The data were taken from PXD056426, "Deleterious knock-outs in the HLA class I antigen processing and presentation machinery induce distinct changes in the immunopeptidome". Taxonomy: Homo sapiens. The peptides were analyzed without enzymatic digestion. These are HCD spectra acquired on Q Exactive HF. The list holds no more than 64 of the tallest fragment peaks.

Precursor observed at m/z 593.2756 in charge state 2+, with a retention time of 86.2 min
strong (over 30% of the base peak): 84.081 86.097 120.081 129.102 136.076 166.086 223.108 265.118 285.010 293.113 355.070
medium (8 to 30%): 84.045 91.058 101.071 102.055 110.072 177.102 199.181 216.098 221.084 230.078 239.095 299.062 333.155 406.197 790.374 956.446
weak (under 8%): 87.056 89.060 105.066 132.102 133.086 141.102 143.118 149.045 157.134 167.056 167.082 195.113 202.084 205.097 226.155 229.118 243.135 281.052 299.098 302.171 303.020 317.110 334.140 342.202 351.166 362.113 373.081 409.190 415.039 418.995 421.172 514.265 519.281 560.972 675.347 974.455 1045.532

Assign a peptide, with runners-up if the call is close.
1) YEIIDNSQGF | 99%

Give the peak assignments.
293.113,b2
166.086,y1
120.081,Imm-F
86.097,Imm-L/I
136.076,Imm-Y
223.108,y2
265.118,a2
406.197,b3
84.045,Imm-E-H2O
101.071,Imm-Q
216.098,internal SQ
333.155,y3-H2O
102.055,Imm-E
230.078,internal DN
299.098,internal DNS-H2O
317.110,internal DNS
243.135,internal EI
342.202,internal IID
334.140,y3-NH3
87.056,Imm-N
229.118,internal ID
421.172,y4-NH3
202.084,internal NS
351.166,y3
205.097,y2-H2O
519.281,b4

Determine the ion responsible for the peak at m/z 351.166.
That peak, m/z 351.166, is y3: the last 3 residues (QGF), charge 1+.

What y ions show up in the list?
y1, y2 and y3.

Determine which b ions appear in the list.
b2, b3 and b4.